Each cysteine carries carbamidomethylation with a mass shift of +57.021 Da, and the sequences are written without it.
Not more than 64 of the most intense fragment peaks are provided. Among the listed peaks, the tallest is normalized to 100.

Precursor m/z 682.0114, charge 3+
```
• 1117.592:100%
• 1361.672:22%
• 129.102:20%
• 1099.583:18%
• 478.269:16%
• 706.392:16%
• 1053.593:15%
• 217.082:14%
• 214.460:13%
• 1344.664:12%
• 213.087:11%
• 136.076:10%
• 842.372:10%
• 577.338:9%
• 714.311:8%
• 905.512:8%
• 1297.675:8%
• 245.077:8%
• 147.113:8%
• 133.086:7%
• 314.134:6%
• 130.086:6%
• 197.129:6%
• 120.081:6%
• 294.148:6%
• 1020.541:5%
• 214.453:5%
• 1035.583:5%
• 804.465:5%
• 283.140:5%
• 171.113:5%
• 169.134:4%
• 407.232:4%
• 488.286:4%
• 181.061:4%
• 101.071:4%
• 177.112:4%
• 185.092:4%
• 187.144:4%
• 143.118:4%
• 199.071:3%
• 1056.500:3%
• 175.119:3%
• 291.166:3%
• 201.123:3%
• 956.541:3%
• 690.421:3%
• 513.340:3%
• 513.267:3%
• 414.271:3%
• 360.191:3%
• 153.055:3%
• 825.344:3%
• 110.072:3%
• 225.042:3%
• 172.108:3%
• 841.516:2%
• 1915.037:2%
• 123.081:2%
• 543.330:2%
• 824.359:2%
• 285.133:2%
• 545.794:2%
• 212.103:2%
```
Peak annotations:
147.113  y1
714.311  y5
842.372  y6
1056.500  y8
543.330  b5
706.392  b6
129.102  y1-H2O
130.086  y1-NH3
824.359  y6-H2O
825.344  y6-NH3
101.071  immonium Q
120.081  immonium F
136.076  immonium Y
Assignment: FAKPVYPGQTLQTEM(+15.99)W(+3.99)K, probability 0.40
Neutral mass: 2043.012 Da

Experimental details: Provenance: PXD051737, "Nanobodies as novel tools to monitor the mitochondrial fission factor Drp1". Material from Homo sapiens was analysed. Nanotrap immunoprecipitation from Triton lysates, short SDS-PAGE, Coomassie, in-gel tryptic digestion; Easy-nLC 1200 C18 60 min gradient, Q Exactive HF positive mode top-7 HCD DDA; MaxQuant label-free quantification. Proteolysis was carried out with trypsin. These spectra were measured on Q Exactive HF. The software merged each recognised isotope cluster into one peak at charge 1.